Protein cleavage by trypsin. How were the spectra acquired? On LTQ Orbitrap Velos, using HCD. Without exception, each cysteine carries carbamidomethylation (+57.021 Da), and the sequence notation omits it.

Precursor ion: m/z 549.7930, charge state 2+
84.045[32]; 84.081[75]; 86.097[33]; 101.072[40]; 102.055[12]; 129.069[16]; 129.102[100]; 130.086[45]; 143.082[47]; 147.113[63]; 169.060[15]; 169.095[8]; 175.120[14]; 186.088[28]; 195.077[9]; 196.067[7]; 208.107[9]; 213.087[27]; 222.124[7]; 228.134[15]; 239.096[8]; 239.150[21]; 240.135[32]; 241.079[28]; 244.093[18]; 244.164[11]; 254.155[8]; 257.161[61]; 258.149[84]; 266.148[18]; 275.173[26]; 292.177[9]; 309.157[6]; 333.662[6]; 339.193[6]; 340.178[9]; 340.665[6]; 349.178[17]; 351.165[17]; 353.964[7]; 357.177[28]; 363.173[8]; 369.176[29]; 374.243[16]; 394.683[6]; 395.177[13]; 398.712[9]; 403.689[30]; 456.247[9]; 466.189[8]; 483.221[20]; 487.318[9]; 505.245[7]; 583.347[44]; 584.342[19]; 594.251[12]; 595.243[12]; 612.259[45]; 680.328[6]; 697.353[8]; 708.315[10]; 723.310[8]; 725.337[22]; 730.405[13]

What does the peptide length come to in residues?
The peptide is 9 residues long.

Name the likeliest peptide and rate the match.
[Gln->pyro-Glu]-QEKENIINK
Confidence: very strong

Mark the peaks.
a(1)+ = 84.045; K-NH3 immonium = 84.081; L/I immonium = 86.097; Q immonium = 101.072; E immonium = 102.055; y(1)-H2O+ = 129.102; y(1)-NH3+ = 130.086; y(1)+ = 147.113; a(2)+ = 213.087; b(2)+ = 241.079; y(4)++ = 244.164; b(3)-H2O+ = 351.165; ENI internal = 357.177; b(6)++ = 363.173; b(3)+ = 369.176; y(3)+ = 374.243; y(4)+ = 487.318; y(5)-NH3+ = 584.342; b(5)-H2O+ = 594.251; b(5)-NH3+ = 595.243; b(5)+ = 612.259; a(6)+ = 697.353; b(6)-NH3+ = 708.315; b(6)+ = 725.337; y(6)+ = 730.405